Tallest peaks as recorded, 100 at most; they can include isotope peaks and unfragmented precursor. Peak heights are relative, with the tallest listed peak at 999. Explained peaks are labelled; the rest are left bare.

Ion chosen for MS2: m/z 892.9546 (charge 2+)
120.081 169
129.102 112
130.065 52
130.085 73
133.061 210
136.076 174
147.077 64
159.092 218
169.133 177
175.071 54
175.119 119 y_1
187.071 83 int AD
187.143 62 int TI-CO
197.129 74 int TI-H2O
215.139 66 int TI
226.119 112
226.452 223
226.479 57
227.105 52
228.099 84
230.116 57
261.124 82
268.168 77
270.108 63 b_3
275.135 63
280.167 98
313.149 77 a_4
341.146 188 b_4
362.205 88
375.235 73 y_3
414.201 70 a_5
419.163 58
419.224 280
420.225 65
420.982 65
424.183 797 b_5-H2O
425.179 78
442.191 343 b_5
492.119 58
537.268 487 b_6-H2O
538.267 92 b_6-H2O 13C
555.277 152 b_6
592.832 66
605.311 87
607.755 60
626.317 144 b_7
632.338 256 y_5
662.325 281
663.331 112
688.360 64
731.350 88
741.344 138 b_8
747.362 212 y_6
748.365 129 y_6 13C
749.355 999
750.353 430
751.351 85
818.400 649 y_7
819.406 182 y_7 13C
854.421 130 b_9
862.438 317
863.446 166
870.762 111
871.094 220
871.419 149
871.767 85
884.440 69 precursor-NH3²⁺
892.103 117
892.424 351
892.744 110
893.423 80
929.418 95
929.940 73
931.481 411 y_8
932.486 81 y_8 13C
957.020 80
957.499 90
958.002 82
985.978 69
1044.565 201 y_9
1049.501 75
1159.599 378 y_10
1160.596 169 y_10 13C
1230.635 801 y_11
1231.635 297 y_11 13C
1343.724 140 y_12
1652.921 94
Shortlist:
1. [Gln->pyro-Glu]-QSAATIADLLADQELSR: confident, 99%
Calculated mass: 1783.8952 Da
Explained intensity: 49%
Cleavages seen: 12 of 16
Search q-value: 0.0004
Observed mass: 1783.895 Da
Order taken from the database: Q1-A3, Q13-E14, L15-S16

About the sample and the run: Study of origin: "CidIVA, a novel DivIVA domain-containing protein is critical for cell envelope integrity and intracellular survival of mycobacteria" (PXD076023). Recorded for this sample: organism: Mycobacterium smegmatis; material: cell lysate immunoprecipitate; treatment: anti-FLAG pull-down; time: 12 h growth. Digestion of the proteins employed trypsin. The peptide ions were fragmented by HCD; the mass spectrometer was orbitrap.